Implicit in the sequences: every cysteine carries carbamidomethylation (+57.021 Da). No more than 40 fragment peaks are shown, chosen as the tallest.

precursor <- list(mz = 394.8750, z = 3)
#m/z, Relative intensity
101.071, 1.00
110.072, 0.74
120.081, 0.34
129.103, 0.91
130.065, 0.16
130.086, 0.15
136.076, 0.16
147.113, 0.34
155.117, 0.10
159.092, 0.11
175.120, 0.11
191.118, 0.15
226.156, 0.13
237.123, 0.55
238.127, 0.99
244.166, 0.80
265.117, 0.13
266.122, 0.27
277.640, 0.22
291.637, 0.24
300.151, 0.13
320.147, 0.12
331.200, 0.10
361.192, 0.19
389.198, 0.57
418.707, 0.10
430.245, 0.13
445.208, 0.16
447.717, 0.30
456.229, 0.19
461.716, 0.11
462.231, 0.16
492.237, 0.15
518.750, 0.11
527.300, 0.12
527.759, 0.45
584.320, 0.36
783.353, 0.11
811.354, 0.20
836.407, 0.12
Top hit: KAFDHGPWPK
Estimated confidence: 99%
Monoisotopic mass: 1181.5982 Da
Precursor mass error: +4.2 ppm
Bonds covered: 9 of 9
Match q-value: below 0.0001
Measured neutral mass: 1181.603 Da
Order not fixed by the main ion series: none
Peaks accounted for: 110.072 imm(H), 120.081 imm(F), 129.103 y1-H2O, 130.086 y1-NH3, 147.113 y1, 159.092 imm(W), 226.156 y2-H2O, 244.166 y2, 291.637 b5-NH3++, 300.151 b5++, 320.147 b6-NH3++, 361.192 y6++, 389.198 precursor-NH3+++, 418.707 y7++, 430.245 y3, 445.208 b4-NH3, 461.716 b8-NH3++, 462.231 b4, 492.237 y8++, 518.750 b9++, 527.300 y4, 527.759 y9++, 584.320 y5, 836.407 y7

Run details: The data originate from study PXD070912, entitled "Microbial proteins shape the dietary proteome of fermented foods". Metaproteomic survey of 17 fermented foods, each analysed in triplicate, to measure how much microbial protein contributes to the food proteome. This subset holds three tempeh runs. Sample details: material: tempeh; extract: SDS lysate, S-Trap tryptic peptides. Enzyme: trypsin. Instrument and fragmentation method: Orbitrap Exploris 480, HCD.